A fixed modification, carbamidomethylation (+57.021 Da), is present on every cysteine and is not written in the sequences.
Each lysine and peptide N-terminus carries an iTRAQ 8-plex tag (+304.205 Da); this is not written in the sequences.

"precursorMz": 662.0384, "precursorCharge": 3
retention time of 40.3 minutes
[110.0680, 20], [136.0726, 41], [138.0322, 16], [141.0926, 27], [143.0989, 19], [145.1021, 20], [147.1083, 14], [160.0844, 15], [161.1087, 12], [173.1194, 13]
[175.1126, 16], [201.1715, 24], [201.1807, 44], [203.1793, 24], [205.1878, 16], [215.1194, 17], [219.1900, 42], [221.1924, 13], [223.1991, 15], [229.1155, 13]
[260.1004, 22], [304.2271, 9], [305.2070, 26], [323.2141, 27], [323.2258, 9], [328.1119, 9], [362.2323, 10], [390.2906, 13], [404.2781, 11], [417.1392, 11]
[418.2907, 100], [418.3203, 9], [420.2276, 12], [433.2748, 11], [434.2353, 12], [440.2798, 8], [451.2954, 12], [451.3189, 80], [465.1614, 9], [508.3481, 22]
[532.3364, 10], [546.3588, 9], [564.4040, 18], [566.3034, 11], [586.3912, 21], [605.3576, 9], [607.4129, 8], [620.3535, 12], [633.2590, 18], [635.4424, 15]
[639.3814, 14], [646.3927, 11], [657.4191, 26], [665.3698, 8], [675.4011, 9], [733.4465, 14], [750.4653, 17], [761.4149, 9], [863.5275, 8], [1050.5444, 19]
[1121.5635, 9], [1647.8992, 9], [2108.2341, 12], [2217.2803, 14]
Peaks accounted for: 451.3189 y1 +K, 564.4040 y2 +I, 635.4424 y3 +A, 750.4653 y4 +D, 418.2907 b1 +L, 586.3912 b3 +PA, 657.4191 b4 +A, 1050.5444 b7 +YDD, 1121.5635 b8 +A, 733.4465 y4-NH3, 465.1614 AYDD internal
Possible peptides:
  LPAAYDDAIDAIK, probability 0.99
Theoretical neutral mass: 1983.1138 Da
Precursor error: -10.3 ppm
Intensity explained: 29%
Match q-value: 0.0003
Order not shown by the fragments: P2-A3, Y5-D7

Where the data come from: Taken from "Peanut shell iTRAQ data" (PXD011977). Species: Arachis hypogaea. Experimental condition: run type: fraction series; material: shell; extract: high-pH reversed-phase peptide fraction; itraq channels: mixed treatment conditions. The proteins underwent trypsin digestion. The spectra were recorded on TripleTOF 5600.